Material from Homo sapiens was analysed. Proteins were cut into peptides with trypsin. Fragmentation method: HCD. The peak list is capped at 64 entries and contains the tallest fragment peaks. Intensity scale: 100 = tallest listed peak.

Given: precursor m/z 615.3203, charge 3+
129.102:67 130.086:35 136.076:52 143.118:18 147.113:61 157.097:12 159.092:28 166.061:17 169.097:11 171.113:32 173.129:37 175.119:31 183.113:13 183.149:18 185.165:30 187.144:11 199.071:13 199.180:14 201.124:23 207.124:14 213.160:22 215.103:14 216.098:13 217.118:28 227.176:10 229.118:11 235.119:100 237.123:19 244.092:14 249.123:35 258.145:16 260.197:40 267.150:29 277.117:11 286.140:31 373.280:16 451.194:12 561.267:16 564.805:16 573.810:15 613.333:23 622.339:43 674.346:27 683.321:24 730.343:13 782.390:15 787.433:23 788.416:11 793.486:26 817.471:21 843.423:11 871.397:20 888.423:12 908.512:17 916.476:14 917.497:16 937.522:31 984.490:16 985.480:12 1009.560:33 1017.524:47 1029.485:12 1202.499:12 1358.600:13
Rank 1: LGVDTDPHTN[+0.9840]TGYVIIK (confidence 99%)
Mods: deamidation on N10; Precursor mass error: +1.5 ppm; Matched intensity: 35%; Taxon: Homo sapiens; Measured neutral mass: 1842.939 Da; Stretches of unproven order: L1-G2, V3-D6, T11-V14
What each peak is:
129.102  y1-H2O
130.086  y1-NH3
136.076  imm. Y
143.118  a2
147.113  y1
171.113  b2
187.144  y3(2+)
260.197  y2
373.280  y3
451.194  internal-TDPH
564.805  y10-H2O(2+)
573.810  y10(2+)
613.333  y11-H2O(2+)
622.339  y11(2+)
793.486  y7
908.512  y8
1009.560  y9